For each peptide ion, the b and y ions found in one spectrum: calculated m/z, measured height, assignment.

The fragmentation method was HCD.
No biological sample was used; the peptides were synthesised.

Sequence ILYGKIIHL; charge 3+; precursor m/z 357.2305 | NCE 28
132.1019 <11> [y1] 227.1754 <11> [b2] 269.1608 <92> [y2] 312.2156 <9> [y5++] 340.7263 <22> [y6++] 382.2449 <34> [y3]
422.2580 <100> [y7++] 469.7947 <1> [b8++] 478.8000 <39> [y8++] 495.3289 <25> [y4] 575.3552 <20> [b5] 623.4239 <12> [y5]
680.4454 <98> [y6] 688.4392 <8> [b6] 843.5087 <32> [y7]

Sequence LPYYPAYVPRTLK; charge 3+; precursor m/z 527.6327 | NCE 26
147.1128 <6> [y1] 211.1441 <14> [b2] 307.7029 <10> [y5++] 374.2074 <4> [b3] 438.7687 <2> [y7++] 522.8137 <100> [y9++]
537.2708 <8> [b4] 604.3453 <47> [y10++] 614.3984 <49> [y5] 661.3506 <4> [b11++] 685.8770 <41> [y11++] 705.3607 <10> [b6]
713.4669 <8> [y6] 717.8926 <4> [b12++] 734.4034 <51> [y12++] 868.4240 <14> [b7] 876.5302 <8> [y7] 947.5673 <4> [y8]
1044.6200 <20> [y9]

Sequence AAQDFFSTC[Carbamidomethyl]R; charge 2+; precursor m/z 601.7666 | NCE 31
143.0815 <25> [b2] 175.1190 <12> [y1] 271.1401 <10> [b3] 335.1496 <9> [y2] 386.1670 <13> [b4] 436.1973 <19> [y3]
523.2293 <72> [y4] 530.7295 <3> [y8++] 533.2354 <7> [b5] 670.2977 <88> [y5] 817.3661 <61> [y6] 932.3931 <100> [y7]
1060.4517 <21> [y8]

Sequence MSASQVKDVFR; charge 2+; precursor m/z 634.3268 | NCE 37
175.1190 <35> [y1] 219.0798 <30> [b2] 290.1169 <15> [b3] 322.1874 <15> [y2] 332.6925 <3> [y5++] 377.1489 <8> [b4]
382.2267 <3> [y6++] 421.2558 <77> [y3] 446.2560 <5> [y7++] 489.7720 <34> [y8++] 505.2075 <5> [b5] 525.2905 <19> [y9++]
536.2827 <52> [y4] 568.8066 <32> [y10++] 664.3777 <100> [y5] 763.4461 <81> [y6] 847.3978 <4> [b8] 891.5047 <32> [y7]
946.4662 <1> [b9] 978.5367 <51> [y8] 1049.5739 <32> [y9] 1136.6058 <26> [y10]

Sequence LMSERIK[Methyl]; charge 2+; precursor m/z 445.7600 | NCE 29
161.1284 <10> [y1] 245.1318 <8> [b2] 274.2125 <1> [y2] 323.6978 <6> [y5++] 389.2180 <31> [y6++] 430.3136 <7> [y3]
559.3562 <4> [y4] 617.3076 <8> [b5] 646.3882 <100> [y5] 730.3916 <6> [b6] 777.4287 <50> [y6]

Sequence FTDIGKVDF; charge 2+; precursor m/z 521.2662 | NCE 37
166.0863 <48> [y1] 249.1234 <53> [b2] 281.1132 <29> [y2] 364.1503 <50> [b3] 380.1816 <9> [y3] 508.2766 <36> [y4]
565.2980 <100> [y5] 678.3821 <43> [y6] 761.4192 <4> [b7] 793.4091 <34> [y7] 876.4462 <9> [b8] 894.4567 <18> [y8]

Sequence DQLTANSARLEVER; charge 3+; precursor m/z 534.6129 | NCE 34
175.1190 <39> [y1] 244.0928 <65> [b2] 304.1616 <2> [y2] 357.1768 <5> [b3] 401.2325 <2> [y6++] 403.2299 <5> [y3]
436.7511 <5> [y7++] 458.2245 <1> [b4] 480.2671 <10> [y8++] 532.2725 <3> [y4] 535.7831 <5> [b10++] 537.2885 <20> [y9++]
572.8071 <41> [y10++] 623.3309 <100> [y11++] 645.3566 <4> [y5] 679.8730 <90> [y12++]

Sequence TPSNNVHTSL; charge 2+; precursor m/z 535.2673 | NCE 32
110.0706 <28> [imm. H] 132.1019 <10> [y1] 199.1077 <43> [b2] 219.1339 <24> [y2] 286.1397 <6> [b3] 320.1816 <11> [y3]
375.6801 <58> [b7++] 400.1827 <3> [b4] 426.2039 <18> [b8++] 436.2170 <1> [y8++] 457.2405 <50> [y4] 469.7200 <10> [b9++]
484.7434 <100> [y9++] 514.2256 <8> [b5] 556.3090 <8> [y5] 613.2940 <23> [b6] 670.3519 <9> [y6] 750.3529 <17> [b7]
784.3948 <15> [y7] 851.4006 <2> [b8] 871.4268 <61> [y8] 968.4796 <11> [y9]

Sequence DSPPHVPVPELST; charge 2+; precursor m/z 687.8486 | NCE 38
120.0655 <26> [y1] 203.0663 <5> [b2] 207.0975 <40> [y2] 300.1190 <4> [b3] 320.1816 <3> [y3] 365.6796 <2> [b7++]
397.1718 <6> [b4] 415.2138 <2> [b8++] 463.7402 <5> [b9++] 528.2615 <12> [b10++] 534.2307 <48> [b5] 546.2770 <18> [y5]
633.2991 <100> [b6] 730.3519 <11> [b7] 742.3981 <2> [y7] 829.4203 <51> [b8] 1055.5156 <25> [b10] 1075.5782 <1> [y10]
1168.5997 <2> [b11] 1172.6310 <1> [y11]

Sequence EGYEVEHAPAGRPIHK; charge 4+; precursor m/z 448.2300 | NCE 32
147.1128 <53> [y1] 187.0713 <5> [b2] 247.6579 <1> [y4++] 284.1717 <10> [y2] 292.5118 <6> [y8+++] 350.1347 <9> [b3]
354.2192 <3> [y6++] 361.8772 <44> [y10+++] 389.7378 <5> [y7++] 404.8914 <15> [y11+++] 437.9142 <36> [y12+++] 438.2641 <100> [y8++]
473.7827 <56> [y9++] 480.9284 <18> [y13+++] 494.3085 <8> [y4] 535.2828 <7> [y14+++] 542.2407 <2> [b10++] 542.3121 <37> [y10++]
554.2900 <3> [y15+++] 606.8334 <23> [y11++] 656.3677 <10> [y12++] 707.4311 <7> [y6] 720.8890 <8> [y13++] 778.4683 <11> [y7]
875.5210 <63> [y8] 946.5581 <15> [y9]

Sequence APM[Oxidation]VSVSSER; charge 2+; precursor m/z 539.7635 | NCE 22
169.0972 <9> [b2] 175.1190 <3> [y1] 316.1326 <7> [b3] 391.1936 <3> [y3] 415.2010 <19> [b4] 455.7186 <28> [y8++]
478.2256 <14> [y4] 502.2330 <7> [b5] 504.2449 <100> [y9++] 577.2940 <13> [y5] 601.3014 <3> [b6] 664.3260 <37> [y6]
688.3334 <1> [b7] 763.3945 <23> [y7] 910.4299 <17> [y8]

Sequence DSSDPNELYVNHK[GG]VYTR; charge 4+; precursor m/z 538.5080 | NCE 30
175.1190 <5> [y1] 203.0663 <21> [b2] 276.1666 <3> [y2] 290.0983 <1> [b3] 405.1252 <8> [b4] 431.8948 <3> [y9+++]
439.2299 <11> [y3] 459.2512 <15> [y6++] 469.5895 <1> [y10+++] 502.1780 <4> [b5] 516.2727 <26> [y7++] 538.2984 <25> [y4]
565.8069 <32> [y8++] 582.9689 <34> [y13+++] 616.2209 <5> [b6] 621.3112 <2> [y14+++] 647.3386 <100> [y9++] 703.8806 <28> [y10++]
745.2635 <14> [b7] 768.4019 <15> [y11++] 780.4363 <12> [y5] 825.4233 <13> [y12++] 858.3476 <2> [b8] 873.9497 <10> [y13++]
917.4952 <7> [y6] 1031.5381 <8> [y7] 1130.6066 <3> [y8]